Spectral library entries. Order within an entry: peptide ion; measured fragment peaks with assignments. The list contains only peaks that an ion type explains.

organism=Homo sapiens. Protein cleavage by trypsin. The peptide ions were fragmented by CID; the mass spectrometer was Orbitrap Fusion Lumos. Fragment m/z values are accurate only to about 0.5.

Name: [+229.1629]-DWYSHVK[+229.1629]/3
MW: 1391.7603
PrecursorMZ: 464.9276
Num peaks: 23
306.8 30 y3^2
345.2 16 b1
350.3 12 y4^2
376.3 100 y1
377.3 3 y1+i
450.7 61 b5-18^2
458.9 30 prec-18^3
475.4 87 y2
476.4 3 y2+i
509.3 24 b6^2
524.9 22 y6^2
531.3 6 b2
612.4 11 y3
613.3 1 y3+i
681.5 2 y4-18
694.4 22 b3
695.4 2 b3+i
699.4 4 y4
763.4 16 b4-18
764.4 2 b4-18+i
781.4 51 b4
782.4 5 b4+i
918.4 4 b5
Estimated confidence: confident, 99%

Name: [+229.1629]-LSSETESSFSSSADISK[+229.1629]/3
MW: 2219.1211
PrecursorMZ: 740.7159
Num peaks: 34
376.3 45 y1
463.3 90 y2
464.4 5 y2+i
516.9 4 b8-18^2
576.4 11 y3
590.3 14 b9-18^2
599.3 5 b9^2
633.8 6 b10-18^2
642.9 17 b10^2
646.5 5 b4
677.4 14 b11-18^2
691.4 29 y4
720.9 16 b12-18^2
728.8 25 y12-17^2 or y12-18^2
747.5 4 b5
756.5 23 b13-18^2
762.5 11 y5
765.5 5 b13^2
813.9 6 b14-18^2
822.9 24 b14^2
849.5 6 y6
870.5 12 b15-18^2
876.4 13 b6
879.6 94 b15^2
914.0 11 b16-18^2
923.1 100 b16^2
963.5 6 b7
1023.6 3 y8
1032.5 4 b8-18
1050.5 7 b8
1197.6 15 b9
1198.7 3 b9+i
1284.6 6 b10
1644.7 4 b14
Estimated confidence: confident, 99%

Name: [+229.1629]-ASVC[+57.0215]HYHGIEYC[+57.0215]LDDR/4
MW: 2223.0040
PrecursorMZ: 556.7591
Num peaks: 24
175.1 4 y1
259.7 4 y4^2
290.1 31 y2
339.9 14 y5^2
405.2 46 y3
406.2 11 y3+i
419.1 13 b9^3
421.4 25 y6^2
462.2 100 b10^3
487.3 5 b3
516.5 80 b11^3
518.2 70 y4
519.2 25 y4+i
571.5 27 b8^2
628.1 33 b9^2
646.0 55 b14^3
678.3 40 y5
679.3 17 y5+i
692.3 40 b10^2
773.9 25 b11^2
789.5 4 y12^2
841.3 13 y6
853.8 7 b12^2
970.4 5 y7
Estimated confidence: confident, 99%

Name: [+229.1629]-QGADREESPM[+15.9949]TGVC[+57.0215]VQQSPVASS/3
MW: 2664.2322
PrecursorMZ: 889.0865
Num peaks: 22
442.3 2 y5-18
460.3 10 y5
461.3 2 y5+i
508.5 10 b7^2
547.3 9 y6
548.3 3 y6+i
552.1 19 b8^2
674.1 14 b10^2
675.4 6 y7
676.3 2 y7+i
724.7 11 b11^2
753.2 7 b12^2
802.4 43 b13^2
932.4 62 b15^2
996.4 34 b16^2
1060.4 71 b17^2
1062.5 25 y10
1063.6 18 y10+i
1103.9 100 b18^2
1218.6 2 y12
1319.7 2 y13
1563.8 2 y15
Estimated confidence: confident, 99%

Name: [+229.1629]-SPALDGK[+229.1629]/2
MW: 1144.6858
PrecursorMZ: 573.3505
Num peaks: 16
289.2 11 a1
317.2 38 b1
376.2 8 y1
433.3 100 y2
485.4 9 b3
530.3 6 y3-18
548.4 14 y3
549.5 6 y3+i
564.4 50 prec-18^2
598.4 9 b4
661.4 7 y4
713.4 93 b5
732.4 6 y5
770.4 4 b6
829.5 79 y6
830.5 4 y6+i
Estimated confidence: confident, 99%